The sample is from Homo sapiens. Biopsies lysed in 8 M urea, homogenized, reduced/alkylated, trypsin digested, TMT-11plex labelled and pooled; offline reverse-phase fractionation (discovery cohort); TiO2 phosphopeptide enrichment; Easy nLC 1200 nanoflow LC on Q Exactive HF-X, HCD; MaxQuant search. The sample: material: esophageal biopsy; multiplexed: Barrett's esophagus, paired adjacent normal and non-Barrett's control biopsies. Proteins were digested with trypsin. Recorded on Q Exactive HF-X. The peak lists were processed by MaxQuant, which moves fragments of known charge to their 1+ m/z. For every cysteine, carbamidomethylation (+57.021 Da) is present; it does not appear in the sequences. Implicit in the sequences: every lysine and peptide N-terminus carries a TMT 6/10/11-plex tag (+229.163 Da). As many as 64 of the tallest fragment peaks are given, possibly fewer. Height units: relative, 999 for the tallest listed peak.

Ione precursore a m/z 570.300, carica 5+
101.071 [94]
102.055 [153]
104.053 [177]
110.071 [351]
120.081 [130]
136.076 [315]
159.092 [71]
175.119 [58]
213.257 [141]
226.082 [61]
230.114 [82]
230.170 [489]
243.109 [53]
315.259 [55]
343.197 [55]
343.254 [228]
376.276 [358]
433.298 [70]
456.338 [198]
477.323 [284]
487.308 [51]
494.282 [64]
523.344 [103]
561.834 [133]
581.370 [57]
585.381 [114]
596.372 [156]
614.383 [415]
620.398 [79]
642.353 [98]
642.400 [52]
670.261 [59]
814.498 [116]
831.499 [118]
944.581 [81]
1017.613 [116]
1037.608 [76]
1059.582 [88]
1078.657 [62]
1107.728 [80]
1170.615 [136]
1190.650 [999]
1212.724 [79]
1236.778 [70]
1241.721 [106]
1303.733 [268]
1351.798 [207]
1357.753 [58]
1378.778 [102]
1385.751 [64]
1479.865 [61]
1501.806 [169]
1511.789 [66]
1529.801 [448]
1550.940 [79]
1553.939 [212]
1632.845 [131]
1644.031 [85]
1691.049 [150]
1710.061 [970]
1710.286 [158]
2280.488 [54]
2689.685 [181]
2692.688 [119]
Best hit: LLEGEESRLESGMQNMSIHTK - 99%
Modifications: only the fixed ones; Elemental formula: C114[13C]8H205N31[15N]2O40S2; Backbone bonds with an ion: 11 of 20; Protein match: Keratin, type II cytoskeletal 8 (KRT8, P05787); Position in protein: 394-414; Taxon: Homo sapiens; Residues whose order the peaks leave open: E5-E10, S11-G12, M13-Q14, N15-M16, S17-I18
Identified fragments: Q immonium 101.071 | E immonium 102.055 | M immonium 104.053 | H immonium 110.071 | tag ion 230.170 | a1 315.259 | b1 343.254 | y1 376.276 | b2 456.338 | y2 477.323 | b3 585.381 | y3-H2O 596.372 | y3 614.383 | b4 642.400 | y5 814.498 | y7 1059.582 | y8-NH3 1170.615 | a10 1357.753 | b10 1385.751 | a12 1501.806 | b12-H2O 1511.789 | b12 1529.801